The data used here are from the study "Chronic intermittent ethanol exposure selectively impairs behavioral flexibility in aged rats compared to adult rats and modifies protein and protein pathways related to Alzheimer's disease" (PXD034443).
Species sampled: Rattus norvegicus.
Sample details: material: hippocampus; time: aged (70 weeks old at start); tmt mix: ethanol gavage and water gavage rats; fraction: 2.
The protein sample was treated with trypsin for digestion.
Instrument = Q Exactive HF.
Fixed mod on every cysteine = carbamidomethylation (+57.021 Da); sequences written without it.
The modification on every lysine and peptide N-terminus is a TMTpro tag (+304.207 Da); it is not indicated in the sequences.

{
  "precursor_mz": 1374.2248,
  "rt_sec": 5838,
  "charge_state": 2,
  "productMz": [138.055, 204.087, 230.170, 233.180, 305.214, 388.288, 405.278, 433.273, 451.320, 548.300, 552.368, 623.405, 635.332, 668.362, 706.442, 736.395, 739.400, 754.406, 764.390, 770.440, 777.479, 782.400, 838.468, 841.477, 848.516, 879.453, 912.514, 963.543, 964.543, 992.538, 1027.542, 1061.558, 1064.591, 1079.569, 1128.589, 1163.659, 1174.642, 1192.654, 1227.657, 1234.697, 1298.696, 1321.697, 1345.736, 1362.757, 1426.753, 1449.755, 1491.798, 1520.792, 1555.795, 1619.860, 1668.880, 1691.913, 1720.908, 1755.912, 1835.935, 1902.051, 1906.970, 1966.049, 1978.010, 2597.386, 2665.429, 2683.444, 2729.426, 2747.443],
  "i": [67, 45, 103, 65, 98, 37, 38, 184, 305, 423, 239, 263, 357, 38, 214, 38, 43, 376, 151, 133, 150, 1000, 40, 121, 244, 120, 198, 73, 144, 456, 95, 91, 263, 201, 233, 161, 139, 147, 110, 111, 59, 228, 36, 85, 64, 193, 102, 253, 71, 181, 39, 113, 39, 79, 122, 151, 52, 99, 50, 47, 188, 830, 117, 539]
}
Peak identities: 305.214 intact tag, 405.278 a1, 433.273 b1, 451.320 y1, 548.300 b2, 552.368 y2, 623.405 y3, 635.332 b3, 668.362 int PISLEQ, 706.442 y4-CH4SO, 754.406 a4, 764.390 b4-H2O, 770.440 y4, 777.479 y5-CH4SO, 782.400 b4, 841.477 y5, 848.516 y6-CH4SO, 879.453 b5, 912.514 y6, 963.543 y7-CH4SO, 964.543 a6, 992.538 b6, 1027.542 y7, 1061.558 b7-H2O, 1064.591 y8-CH4SO, 1079.569 b7, 1128.589 y8, 1163.659 y9-CH4SO, 1174.642 b8-H2O, 1192.654 b8, 1227.657 y9, 1234.697 y10-CH4SO, 1298.696 y10, 1321.697 b9, 1362.757 y11-CH4SO, 1426.753 y11, 1449.755 b10, 1491.798 y12-CH4SO, 1520.792 b11, 1555.795 y12, 1619.860 b12, 1668.880 y13, 1691.913 y14-CH4SO, 1720.908 b13, 1755.912 y14, 1835.935 b14, 1902.051 y16-CH4SO, 1906.970 b15, 1966.049 y16, 1978.010 b16, 2747.443 p
Sequence: QDSFPISLEQAVTDAAM(+15.99)ATK
How sure: 0.99
PTMs: oxidation on M17; Formula: C107[13C]14H197N25[15N]4O40S; Bonds covered: 19 of 19; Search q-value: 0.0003; Order not shown by the fragments: none